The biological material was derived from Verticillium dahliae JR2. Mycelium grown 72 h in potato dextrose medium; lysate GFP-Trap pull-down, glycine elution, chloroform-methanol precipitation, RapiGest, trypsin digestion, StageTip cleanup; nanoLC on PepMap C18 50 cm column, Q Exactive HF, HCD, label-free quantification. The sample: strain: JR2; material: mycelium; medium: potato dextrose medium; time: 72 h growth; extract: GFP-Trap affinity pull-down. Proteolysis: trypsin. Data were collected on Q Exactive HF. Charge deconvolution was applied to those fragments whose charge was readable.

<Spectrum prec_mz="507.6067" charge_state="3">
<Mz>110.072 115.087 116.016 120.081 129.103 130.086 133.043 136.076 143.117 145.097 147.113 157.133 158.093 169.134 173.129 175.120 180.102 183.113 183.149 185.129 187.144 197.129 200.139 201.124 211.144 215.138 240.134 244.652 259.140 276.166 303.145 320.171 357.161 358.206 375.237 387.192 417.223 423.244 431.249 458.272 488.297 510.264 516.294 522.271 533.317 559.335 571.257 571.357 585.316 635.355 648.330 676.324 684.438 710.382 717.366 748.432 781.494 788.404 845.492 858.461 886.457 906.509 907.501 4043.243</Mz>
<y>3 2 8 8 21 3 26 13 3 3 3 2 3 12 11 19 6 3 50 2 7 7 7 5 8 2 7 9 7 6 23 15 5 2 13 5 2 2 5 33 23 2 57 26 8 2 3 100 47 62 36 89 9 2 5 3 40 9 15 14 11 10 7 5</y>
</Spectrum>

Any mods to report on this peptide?
Yes. To be listed: carbamidomethylation on C5 and oxidation on M9.

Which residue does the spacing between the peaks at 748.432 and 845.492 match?
Gap of 97.060 observed, consistent with residue mass 97.053 for proline (P).

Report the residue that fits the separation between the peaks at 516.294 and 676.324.
The spacing of 160.030 matches cysteine (C) with carbamidomethylation, whose residue mass is 160.031.

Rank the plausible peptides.
YRPVC(cam)PILM(ox)VTR [0.99]

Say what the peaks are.
| m/z | ion |
|---|---|
| 571.357 | y5-CH4SO |
| 676.324 | b5 |
| 635.355 | y5 |
| 516.294 | b4 |
| 781.494 | y7-CH4SO |
| 648.330 | a5 |
| 458.272 | y4-CH4SO |
| 133.043 | immonium C(cam) |
| 522.271 | y4 |
| 488.297 | a4 |
| 303.145 | b2-NH3 |
| 175.120 | y1 |
| 320.171 | b2 |
| 845.492 | y7 |
| 858.461 | a7 |
| 375.237 | y3 |
| 136.076 | immonium Y |
| 886.457 | b7 |
| 684.438 | y6-CH4SO |
| 259.140 | y2-NH3 |
| 276.166 | y2 |
| 387.192 | b6^2 |
| 357.161 | internal-PVC(cam) |
| 748.432 | y6 |
| 158.093 | y1-NH3 |
| 358.206 | y3-NH3 |
| 423.244 | y7^2 |
| 417.223 | b3 |

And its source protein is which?
Pyruvate kinase (BJF96_g1219, A0A2J8CF38), residues 427 to 438.

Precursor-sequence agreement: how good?
Error -1.3 ppm vs. calculated m/z 507.6074.

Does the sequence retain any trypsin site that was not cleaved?
Missed cleavages: none.